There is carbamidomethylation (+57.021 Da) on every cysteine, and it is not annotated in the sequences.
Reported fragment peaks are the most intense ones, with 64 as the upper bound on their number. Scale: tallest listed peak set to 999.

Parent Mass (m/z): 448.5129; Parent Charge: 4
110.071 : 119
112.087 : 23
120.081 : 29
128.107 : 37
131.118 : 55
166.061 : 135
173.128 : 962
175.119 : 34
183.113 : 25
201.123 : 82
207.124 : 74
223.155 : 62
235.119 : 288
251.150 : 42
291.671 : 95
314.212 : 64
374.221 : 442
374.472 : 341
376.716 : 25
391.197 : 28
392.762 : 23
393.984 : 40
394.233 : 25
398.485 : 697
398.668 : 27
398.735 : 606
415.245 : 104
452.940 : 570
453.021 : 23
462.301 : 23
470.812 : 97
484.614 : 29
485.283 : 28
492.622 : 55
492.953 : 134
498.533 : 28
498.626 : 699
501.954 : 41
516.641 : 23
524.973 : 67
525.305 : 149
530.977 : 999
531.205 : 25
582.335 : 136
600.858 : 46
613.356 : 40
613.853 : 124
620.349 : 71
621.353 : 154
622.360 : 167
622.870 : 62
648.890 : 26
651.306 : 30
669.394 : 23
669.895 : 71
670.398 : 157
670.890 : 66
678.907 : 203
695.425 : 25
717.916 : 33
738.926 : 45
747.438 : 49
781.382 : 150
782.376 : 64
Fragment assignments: 110.071 -> Imm-H | 112.087 -> Imm-R-NH3 | 173.128 -> a(2) | 175.119 -> y(1) | 183.113 -> b(2)-H2O | 201.123 -> b(2) | 207.124 -> internal-PH-CO | 223.155 -> internal-HI-CO | 235.119 -> internal-PH | 251.150 -> internal-HI | 314.212 -> y(8)^3 | 374.221 -> y(13)^4 | 374.472 -> y(13)^4 isotope | 392.762 -> y(7)^2 | 398.485 -> y(14)^4 | 398.735 -> y(14)^4 isotope | 415.245 -> y(11)^3 | 452.940 -> y(12)^3 | 462.301 -> y(8)-NH3^2 | 470.812 -> y(8)^2 | 498.626 -> y(13)^3 | 530.977 -> y(14)^3 | 613.356 -> y(11)-H2O^2 | 613.853 -> y(11)-NH3^2 | 622.360 -> y(11)^2 | 651.306 -> internal-PHITSD | 669.895 -> y(12)-H2O^2 | 670.398 -> y(12)-NH3^2 | 678.907 -> y(12)^2 | 738.926 -> y(13)-NH3^2 | 747.438 -> y(13)^2
Proposed peptide: SIPHITSDRLLIRGGR
Confidence: fairly high, 90%
Could also be: none in contention
Modified residues: none | Calculated monoisotopic mass: 1790.0275 Da | Precursor error: -2.8 ppm | Intensity explained: 79% | Backbone bonds with an ion: 7 of 15 | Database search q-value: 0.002 | Protein: Dihydropyrimidinase-related protein 1 (Crmp1, P97427) | Residues: 8-23 | Protein's organism: Mus musculus | Measured neutral mass: 1790.022 Da | Residues whose order the peaks leave open: S1-I2, T6-D8, L10-G15

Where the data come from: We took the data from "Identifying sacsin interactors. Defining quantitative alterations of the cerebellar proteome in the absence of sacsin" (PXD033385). Species in the dataset: Homo sapiens and Mus musculus. Conditions of this sample: strain: C57BL/6; material: cerebellum; genotype: wild type; extract: whole tissue lysate (8 M urea); method: Orbitrap Exploris 480. The peptides result from digestion with trypsin. Note that fragmentation was by HCD.